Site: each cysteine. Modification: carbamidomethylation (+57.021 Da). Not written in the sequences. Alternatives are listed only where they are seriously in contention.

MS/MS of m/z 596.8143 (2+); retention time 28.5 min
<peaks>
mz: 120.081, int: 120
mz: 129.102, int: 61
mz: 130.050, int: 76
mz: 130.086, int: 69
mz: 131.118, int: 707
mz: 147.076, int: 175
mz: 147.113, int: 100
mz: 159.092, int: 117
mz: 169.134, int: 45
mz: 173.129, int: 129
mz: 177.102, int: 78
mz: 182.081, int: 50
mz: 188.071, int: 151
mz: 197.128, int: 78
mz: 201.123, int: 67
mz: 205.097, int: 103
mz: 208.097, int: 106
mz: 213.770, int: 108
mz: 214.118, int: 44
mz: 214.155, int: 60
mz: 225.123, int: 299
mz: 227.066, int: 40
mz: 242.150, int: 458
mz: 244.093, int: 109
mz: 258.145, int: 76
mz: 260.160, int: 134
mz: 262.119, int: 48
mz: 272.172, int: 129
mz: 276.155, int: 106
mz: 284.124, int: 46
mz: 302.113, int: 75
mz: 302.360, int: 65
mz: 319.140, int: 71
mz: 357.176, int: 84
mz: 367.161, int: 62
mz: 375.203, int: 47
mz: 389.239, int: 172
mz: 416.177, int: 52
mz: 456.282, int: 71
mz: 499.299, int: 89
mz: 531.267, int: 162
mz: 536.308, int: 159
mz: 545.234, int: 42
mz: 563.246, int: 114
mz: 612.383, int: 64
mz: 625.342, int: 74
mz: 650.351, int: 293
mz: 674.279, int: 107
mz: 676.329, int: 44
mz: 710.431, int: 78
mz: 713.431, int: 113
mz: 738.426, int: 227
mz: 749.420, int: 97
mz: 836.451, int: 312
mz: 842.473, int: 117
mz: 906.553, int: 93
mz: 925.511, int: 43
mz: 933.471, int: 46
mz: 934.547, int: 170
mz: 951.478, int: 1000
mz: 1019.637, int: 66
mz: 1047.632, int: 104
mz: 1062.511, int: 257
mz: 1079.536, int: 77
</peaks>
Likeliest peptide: LQDSVNFLEK (prob. 99%)
Modified residues: none
Elemental formula: C53H85N13O18
Calculated monoisotopic mass: 1191.6136 Da
Bonds covered: 9 of 9
Fragment annotation: {"Imm-F": 120.08, "y1-H2O": 129.10, "y1-NH3": 130.09, "y1": 147.11, "internal VN": 214.12, "a2": 214.16, "b2-NH3": 225.12, "b2": 242.15, "internal QD": 244.09, "y2-H2O": 258.15, "internal NF": 262.12, "y2": 276.16, "b3": 357.18, "internal NFL": 375.20, "y3": 389.24, "internal DSVN": 416.18, "y9-H2O²⁺": 531.27, "y4": 536.31, "y5": 650.35, "y6": 749.42, "y7": 836.45, "y8-H2O": 933.47, "y8": 951.48, "y9-NH3": 1062.51, "y9": 1079.54}

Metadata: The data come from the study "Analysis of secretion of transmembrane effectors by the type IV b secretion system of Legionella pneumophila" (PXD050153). Organism of origin: Legionella pneumophila. Proteolysis was carried out with trypsin. The instrument in this experiment was Q Exactive; ions were fragmented by HCD.